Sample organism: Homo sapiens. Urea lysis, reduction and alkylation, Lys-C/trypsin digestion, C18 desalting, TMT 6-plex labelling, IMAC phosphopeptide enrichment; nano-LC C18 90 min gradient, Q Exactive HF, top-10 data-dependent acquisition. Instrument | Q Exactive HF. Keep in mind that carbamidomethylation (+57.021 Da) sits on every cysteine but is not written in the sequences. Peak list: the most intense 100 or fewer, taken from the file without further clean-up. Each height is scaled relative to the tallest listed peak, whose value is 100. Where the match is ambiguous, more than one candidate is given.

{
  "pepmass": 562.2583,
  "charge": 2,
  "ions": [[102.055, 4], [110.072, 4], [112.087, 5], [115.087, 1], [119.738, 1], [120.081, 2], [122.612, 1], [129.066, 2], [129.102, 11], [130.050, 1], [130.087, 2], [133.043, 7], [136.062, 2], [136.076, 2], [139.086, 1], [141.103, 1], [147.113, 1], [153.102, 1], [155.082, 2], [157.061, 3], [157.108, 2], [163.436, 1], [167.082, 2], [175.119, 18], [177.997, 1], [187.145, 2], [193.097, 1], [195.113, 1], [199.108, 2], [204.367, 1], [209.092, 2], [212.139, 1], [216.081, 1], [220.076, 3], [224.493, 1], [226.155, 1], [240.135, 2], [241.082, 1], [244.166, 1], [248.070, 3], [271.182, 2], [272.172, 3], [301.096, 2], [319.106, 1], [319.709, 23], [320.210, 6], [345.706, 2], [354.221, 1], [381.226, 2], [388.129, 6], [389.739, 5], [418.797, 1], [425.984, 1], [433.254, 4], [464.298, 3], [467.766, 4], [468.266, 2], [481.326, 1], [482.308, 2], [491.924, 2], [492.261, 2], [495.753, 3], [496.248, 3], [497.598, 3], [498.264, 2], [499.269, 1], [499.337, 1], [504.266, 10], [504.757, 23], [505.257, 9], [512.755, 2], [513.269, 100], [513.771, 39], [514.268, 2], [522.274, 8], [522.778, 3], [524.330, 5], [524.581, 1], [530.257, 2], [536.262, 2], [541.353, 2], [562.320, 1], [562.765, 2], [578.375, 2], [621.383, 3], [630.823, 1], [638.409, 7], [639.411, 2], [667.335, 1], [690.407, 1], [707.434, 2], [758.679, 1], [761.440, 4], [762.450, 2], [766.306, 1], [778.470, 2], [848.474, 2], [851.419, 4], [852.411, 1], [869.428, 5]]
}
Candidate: CSAS(ph)PPLRR (0.99)
Modifications: phosphorylation on S4 | Precursor mass error: +1.4 ppm | Share of listed intensity explained: 59% | Taxon: Homo sapiens | Neutral mass: 1122.502 Da | Order taken from the database: C1-S2, P6-R8
Identified fragments: y1 = 175.12, y4 = 541.35, y4^2 = 271.18, y5 = 638.41, y5^2 = 319.71, b2 = 248.07, b3 = 319.11, y1-18 = 157.11, y4-17 = 524.33, y5-17 = 621.38, y6-98 = 707.43, y6-98^2 = 354.22, y7-98 = 778.47, y7-98^2 = 389.74, y8-98^2 = 433.25, b3-18 = 301.10, b4-98 = 388.13, b8-98 = 851.42, a1 = 133.04, a2 = 220.08, precursor-98^2 = 513.27, int PP = 195.11, int PPLR = 464.30, imm R-17 = 112.09, y5^2 iso1 = 320.21, precursor-98^2 iso1 = 513.77, precursor-98^2 iso2 = 514.27, y5 iso1 = 639.41, b8-98 iso1 = 852.41